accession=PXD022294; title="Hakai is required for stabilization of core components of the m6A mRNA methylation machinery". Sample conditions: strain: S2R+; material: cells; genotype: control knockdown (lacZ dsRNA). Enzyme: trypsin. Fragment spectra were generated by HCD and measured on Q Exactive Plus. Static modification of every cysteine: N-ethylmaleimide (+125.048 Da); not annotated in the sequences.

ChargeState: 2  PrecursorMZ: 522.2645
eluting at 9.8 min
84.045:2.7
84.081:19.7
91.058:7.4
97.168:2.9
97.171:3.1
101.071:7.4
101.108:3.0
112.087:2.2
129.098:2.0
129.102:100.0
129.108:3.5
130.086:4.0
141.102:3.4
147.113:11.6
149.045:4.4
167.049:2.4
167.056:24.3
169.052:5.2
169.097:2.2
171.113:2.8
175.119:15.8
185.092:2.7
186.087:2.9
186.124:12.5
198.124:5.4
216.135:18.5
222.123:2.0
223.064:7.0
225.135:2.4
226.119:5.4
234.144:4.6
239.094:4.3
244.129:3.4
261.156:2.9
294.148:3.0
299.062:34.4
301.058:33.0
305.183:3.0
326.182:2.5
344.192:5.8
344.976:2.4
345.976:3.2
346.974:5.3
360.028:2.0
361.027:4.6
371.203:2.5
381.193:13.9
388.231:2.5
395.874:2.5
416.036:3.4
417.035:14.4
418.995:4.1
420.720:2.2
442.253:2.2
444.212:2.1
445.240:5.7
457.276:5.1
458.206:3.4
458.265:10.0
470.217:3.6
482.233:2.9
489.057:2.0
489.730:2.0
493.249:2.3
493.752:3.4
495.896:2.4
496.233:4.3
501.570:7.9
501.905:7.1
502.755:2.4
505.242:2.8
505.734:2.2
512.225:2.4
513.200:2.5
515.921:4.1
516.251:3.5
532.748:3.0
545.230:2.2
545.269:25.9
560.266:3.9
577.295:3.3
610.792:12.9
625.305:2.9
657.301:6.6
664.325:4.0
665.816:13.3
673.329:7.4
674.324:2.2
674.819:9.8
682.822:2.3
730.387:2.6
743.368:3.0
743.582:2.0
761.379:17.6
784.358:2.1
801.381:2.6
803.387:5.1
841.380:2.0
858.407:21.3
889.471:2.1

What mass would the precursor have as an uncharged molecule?
1042.514 Da, which is the difference m/z − 1.00728 multiplied by 2.

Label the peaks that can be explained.
175.119 = y1 +R; 545.269 = y5; 673.329 = y6 +Q; 801.381 = y7 +Q; 858.407 = y8 +G; 493.752 = y9^2 +K; 186.124 = b2 +GK; 371.203 = b4 +GQ; 784.358 = y7-NH3; 841.380 = y8-NH3; 169.097 = b2-NH3; 225.135 = b3-H2O; 226.119 = b3-NH3; 482.233 = b5-NH3; 84.045 = imm Q-NH3; 84.081 = imm K-NH3; 101.071 = imm Q; 101.108 = imm K; 112.087 = imm R-NH3

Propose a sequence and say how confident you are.
* GKGQQPSADR - secure, 99%

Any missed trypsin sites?
The peptide has 1, after K2.

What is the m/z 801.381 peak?
The identity of the m/z 801.381 peak is y7: the last 7 residues (QQPSADR), charge 1+.

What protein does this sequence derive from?
Lethal(2) giant larvae protein (l(2)gl, P08111), residues 7 to 16.